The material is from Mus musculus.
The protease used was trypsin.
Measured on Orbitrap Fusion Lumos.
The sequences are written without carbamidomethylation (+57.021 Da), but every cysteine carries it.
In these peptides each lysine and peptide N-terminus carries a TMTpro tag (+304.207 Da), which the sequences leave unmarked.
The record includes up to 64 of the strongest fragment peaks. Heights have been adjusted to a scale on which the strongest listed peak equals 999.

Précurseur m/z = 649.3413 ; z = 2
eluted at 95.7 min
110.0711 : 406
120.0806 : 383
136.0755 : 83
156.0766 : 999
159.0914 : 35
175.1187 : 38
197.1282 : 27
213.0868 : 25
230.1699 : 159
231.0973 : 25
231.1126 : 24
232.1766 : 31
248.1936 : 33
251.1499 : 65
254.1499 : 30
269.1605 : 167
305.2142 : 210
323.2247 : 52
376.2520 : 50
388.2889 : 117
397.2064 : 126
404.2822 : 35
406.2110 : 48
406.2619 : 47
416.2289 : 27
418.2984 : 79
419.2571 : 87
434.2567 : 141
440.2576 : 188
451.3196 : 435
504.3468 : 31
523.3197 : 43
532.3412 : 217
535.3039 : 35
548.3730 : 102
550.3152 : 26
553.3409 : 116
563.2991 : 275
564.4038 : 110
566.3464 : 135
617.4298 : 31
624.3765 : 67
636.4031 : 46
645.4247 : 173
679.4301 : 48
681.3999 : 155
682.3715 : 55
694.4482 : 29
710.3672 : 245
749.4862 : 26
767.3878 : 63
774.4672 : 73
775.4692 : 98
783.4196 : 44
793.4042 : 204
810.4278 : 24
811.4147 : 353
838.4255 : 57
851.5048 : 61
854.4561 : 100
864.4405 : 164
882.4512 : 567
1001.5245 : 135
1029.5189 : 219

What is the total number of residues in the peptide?
Residues: 8.

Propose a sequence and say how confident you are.
* EEFTAFLH	very strong, 99%

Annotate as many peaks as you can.
110.0711 -> imm(H); 120.0806 -> imm(F); 156.0766 -> y1; 251.1499 -> y2-18; 269.1605 -> y2; 305.2142 -> intact tag; 406.2619 -> a1; 416.2289 -> y3; 434.2567 -> b1; 535.3039 -> a2; 563.2991 -> b2; 682.3715 -> a3; 710.3672 -> b3; 783.4196 -> a4; 793.4042 -> b4-18; 811.4147 -> b4; 854.4561 -> a5; 882.4512 -> b5; 1001.5245 -> a6; 1029.5189 -> b6

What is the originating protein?
Calumenin (Calu, O35887), residues 174 to 181 (shared; other genes: 1).

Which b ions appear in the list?
b1, b2, b3, b4, b5 and b6.

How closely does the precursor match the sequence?
The theoretical m/z is 649.3410, which gives an error of +0.4 ppm.

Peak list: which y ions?
y1, y2 and y3.